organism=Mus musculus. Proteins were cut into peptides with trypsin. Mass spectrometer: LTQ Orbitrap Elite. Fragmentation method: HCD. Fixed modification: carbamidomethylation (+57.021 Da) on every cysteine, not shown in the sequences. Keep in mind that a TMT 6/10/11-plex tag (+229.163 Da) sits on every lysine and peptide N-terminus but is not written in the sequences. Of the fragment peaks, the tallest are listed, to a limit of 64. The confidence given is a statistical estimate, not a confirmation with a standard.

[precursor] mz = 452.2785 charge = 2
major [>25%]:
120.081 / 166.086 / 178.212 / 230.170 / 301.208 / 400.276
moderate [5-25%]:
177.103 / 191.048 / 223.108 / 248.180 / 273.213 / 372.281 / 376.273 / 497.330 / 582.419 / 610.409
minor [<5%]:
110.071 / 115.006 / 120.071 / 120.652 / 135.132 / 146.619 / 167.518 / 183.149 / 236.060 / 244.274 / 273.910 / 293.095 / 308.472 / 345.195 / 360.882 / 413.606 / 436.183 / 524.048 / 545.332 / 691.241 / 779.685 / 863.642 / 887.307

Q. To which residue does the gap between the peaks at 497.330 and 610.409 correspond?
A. That is a gap of 113.079, so it matches leucine or isoleucine (L/I) (residue mass 113.084).

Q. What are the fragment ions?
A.
y1 166.086
y2 223.108
b1 301.208
b2 400.276
b3 497.330
b4 610.409
a1 273.213
a2 372.281
a4 582.419
Imm-F 120.081
tag ion 230.170

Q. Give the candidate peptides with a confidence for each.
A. {"AVPLAGF": "98%"}

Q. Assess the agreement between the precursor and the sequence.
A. Error -0.4 ppm vs. calculated m/z 452.2787.

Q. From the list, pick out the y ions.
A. y1 and y2.

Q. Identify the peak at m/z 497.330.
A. m/z 497.330 is identified as b3, representing the first 3 residues (AVP), charge 1+.

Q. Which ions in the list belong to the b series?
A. b1, b2, b3 and b4.